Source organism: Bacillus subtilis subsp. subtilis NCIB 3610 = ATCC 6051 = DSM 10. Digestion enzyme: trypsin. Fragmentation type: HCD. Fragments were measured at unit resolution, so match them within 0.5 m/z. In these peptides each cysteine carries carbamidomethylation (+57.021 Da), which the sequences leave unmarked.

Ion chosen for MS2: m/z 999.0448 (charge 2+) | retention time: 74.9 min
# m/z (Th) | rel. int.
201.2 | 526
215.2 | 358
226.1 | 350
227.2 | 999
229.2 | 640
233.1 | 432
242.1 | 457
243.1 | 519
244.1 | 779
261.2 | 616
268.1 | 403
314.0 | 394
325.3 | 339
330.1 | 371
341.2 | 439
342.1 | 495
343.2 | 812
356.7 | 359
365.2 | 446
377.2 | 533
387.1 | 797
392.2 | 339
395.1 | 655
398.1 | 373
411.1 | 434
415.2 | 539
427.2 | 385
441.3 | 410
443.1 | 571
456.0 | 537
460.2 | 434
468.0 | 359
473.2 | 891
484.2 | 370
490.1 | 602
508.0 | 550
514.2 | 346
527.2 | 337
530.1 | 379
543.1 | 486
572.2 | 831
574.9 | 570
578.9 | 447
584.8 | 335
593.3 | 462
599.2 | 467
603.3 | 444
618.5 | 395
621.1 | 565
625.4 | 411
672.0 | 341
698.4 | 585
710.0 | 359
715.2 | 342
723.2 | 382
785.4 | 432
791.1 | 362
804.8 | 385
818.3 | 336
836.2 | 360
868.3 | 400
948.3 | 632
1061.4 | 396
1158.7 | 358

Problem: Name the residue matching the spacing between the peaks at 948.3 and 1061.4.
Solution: Between the peaks lies a gap of 113.1, matching leucine or isoleucine (L/I), for which the residue mass is 113.1.

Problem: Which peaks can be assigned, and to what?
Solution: {"227.2": "b(2)", "242.1": "y(2)-H2O", "387.1": "b(3)", "473.2": "y(4)", "572.2": "y(5)", "621.1": "b(5)", "785.4": "y(7)", "948.3": "y(8)", "1061.4": "y(9)"}

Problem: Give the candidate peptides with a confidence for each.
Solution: IICSFISDIYNVVNVLK
Match probability: 99%
Competing matches: none

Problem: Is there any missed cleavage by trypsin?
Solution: No missed sites.

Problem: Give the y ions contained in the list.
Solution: y4, y5, y7, y8 and y9.